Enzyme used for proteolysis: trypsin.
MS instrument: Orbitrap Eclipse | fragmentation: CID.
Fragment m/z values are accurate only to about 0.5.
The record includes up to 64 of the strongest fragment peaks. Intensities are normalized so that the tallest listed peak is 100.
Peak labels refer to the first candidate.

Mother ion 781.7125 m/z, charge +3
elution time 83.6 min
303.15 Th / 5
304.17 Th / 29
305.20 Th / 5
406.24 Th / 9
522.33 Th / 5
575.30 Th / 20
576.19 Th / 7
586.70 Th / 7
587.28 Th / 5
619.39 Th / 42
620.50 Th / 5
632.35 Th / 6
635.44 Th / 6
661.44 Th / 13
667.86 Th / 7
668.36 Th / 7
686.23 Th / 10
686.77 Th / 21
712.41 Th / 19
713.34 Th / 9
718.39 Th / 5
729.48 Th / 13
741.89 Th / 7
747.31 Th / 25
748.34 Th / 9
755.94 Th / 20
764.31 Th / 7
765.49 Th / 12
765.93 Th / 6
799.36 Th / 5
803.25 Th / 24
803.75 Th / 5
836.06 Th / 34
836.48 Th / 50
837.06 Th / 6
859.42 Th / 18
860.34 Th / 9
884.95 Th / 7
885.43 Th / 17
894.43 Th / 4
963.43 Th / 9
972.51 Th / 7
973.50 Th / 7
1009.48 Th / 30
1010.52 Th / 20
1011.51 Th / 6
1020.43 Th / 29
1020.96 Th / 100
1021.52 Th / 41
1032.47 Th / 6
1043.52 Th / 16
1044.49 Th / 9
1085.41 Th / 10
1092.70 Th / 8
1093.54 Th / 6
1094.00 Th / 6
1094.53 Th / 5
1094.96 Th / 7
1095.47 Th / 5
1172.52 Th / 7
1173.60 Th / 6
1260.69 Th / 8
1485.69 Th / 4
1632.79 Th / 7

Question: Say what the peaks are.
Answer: 304.17 -> y2 +ER; 575.30 -> y5 +GVD; 712.41 -> y6 +H; 859.42 -> y7 +F; 972.51 -> y8 +L; 1043.52 -> y9 +A; 522.33 -> y9^2+; 667.86 -> y11^2+ +YQ; 799.36 -> y13^2+ +FD; 406.24 -> b1 +[TMTpro]-T; 632.35 -> b3 +PE; 747.31 -> b4 +D; 894.43 -> b5 +F; 1009.48 -> b6 +D; 1172.52 -> b7 +Y; 686.77 -> b9^2+ +QA; 884.95 -> b12^2+ +LFH; 963.43 -> b14^2+ +GV; 1020.96 -> b15^2+ +D; 1085.41 -> b16^2+ +E; 576.19 -> y5 isotope; 713.34 -> y6 isotope; 748.34 -> b4 isotope; 860.34 -> y7 isotope; 1010.52 -> b6 isotope; 1044.49 -> y9 isotope; 1173.60 -> b7 isotope

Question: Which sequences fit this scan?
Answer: [TMTpro]-TPEDFDYQALFHGVDER
Match confidence: 99%
Lower-ranked matches: none close